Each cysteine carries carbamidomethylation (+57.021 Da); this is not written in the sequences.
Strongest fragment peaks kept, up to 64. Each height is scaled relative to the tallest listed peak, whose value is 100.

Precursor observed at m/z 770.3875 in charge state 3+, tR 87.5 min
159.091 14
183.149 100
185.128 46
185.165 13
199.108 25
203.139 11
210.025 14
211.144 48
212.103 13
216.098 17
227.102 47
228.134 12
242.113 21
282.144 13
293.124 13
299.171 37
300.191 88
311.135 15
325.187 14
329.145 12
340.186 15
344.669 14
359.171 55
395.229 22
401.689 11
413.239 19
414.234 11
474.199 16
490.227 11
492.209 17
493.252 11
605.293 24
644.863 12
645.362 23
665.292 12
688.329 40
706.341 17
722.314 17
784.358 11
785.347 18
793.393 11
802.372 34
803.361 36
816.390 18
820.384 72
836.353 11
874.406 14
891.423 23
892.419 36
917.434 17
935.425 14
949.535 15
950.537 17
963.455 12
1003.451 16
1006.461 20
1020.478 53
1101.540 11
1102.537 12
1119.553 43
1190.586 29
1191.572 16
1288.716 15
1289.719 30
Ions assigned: 203.14 -> y2, 300.19 -> y3, 414.23 -> y4, 185.13 -> b2, 299.17 -> b3, 816.39 -> b8, 963.46 -> b9, 1020.48 -> b10, 1119.55 -> b11, 1190.59 -> b12, 282.14 -> b3-NH3, 1003.45 -> b10-NH3, 1101.54 -> b11-H2O, 228.13 -> int GVA, 242.11 -> int PGS, 325.19 -> int INP, 329.15 -> int PGSS, 492.21 -> int PGSSY, 605.29 -> int PGSSYL, 665.29 -> int PESGFF, 1102.54 -> b11-H2O M+1
Candidate: AINPESGFFGVAPGSSYLTNPIA
Match confidence: 0.90
Molecular formula: C106H157N25O33; Theoretical neutral mass: 2308.1376 Da; Error: +1.3 ppm; Protein match: phosphoenolpyruvate carboxykinase (GTP) (PLOB_00004381, A0ABN8QBF0); Species: Porites lobata

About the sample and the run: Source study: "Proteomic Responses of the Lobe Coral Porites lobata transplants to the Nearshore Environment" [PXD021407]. Species: Porites lobata. Recorded for this sample: material: coral fragment; extract: host S9 post-mitochondrial protein fraction, tryptic digest. Digestion enzyme: trypsin. Fragmentation: HCD; instrument: Q Exactive.